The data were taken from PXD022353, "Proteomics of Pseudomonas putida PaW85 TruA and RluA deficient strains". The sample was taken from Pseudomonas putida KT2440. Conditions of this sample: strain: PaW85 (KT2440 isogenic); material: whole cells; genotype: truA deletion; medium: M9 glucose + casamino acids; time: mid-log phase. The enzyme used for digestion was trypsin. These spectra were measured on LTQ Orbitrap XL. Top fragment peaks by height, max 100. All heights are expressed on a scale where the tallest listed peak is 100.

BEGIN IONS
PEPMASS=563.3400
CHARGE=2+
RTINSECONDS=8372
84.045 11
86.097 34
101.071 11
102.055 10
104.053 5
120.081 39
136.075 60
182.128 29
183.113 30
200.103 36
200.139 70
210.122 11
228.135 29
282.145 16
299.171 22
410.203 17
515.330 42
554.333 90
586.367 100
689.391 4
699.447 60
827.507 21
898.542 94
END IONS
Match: QVAQIAGLIRG - high, 99%
PTMs: none | Calculated mass: 1124.6666 Da | Mass error: -1.0 ppm | Matched intensity: 79% | Bonds covered: 5 of 10 | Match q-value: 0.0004 | From protein: phosphomannomutase (cpsG, Q88LZ9) | Protein positions: 443-453 | Organism: Pseudomonas putida | Order taken from the database: Q1-V2, G7-G11
Peak identities: 84.045 [Imm-Q-NH3] | 86.097 [Imm-L/I] | 101.071 [a1] | 200.103 [internal AQ] | 200.139 [a2] | 210.122 [b2-H2O] | 228.135 [b2] | 282.145 [b3-NH3] | 299.171 [b3] | 410.203 [b4-NH3] | 515.330 [y5] | 554.333 [precursor-H2O²⁺] | 586.367 [y6] | 699.447 [y7] | 827.507 [y8] | 898.542 [y9]